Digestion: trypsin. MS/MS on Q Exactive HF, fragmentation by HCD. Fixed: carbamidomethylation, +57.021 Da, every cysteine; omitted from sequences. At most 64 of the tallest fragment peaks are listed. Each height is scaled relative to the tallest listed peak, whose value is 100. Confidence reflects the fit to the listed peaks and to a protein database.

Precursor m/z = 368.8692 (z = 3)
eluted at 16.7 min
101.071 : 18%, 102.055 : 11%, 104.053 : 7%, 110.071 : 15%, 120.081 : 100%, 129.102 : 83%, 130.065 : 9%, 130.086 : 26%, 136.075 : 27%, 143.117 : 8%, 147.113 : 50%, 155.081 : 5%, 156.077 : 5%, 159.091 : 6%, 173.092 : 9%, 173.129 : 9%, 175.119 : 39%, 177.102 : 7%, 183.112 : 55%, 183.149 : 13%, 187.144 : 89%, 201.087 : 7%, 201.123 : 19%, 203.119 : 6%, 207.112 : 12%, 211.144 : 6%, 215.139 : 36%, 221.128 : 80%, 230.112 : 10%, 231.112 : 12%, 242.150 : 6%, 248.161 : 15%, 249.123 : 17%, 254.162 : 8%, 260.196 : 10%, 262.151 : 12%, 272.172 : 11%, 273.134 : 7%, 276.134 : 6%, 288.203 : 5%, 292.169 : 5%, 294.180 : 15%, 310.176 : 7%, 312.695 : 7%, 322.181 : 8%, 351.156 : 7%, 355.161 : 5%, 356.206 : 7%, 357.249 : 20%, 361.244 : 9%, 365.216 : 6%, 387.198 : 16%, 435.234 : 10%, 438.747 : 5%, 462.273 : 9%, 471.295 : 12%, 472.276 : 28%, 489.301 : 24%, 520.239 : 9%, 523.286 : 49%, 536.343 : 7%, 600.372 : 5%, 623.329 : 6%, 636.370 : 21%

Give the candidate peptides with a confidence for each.
EVFEKDPIK
Confidence: 99%
Could also be: nothing close

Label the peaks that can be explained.
y1 147.11, y2 260.20, y3 357.25, y4 472.28, y5 600.37, y7^2 438.75, y1-H2O 129.10, y1-NH3 130.09, y6-H2O^2 356.21, a1 102.06, a2 201.12, internal-FEKD 520.24, imm F 120.08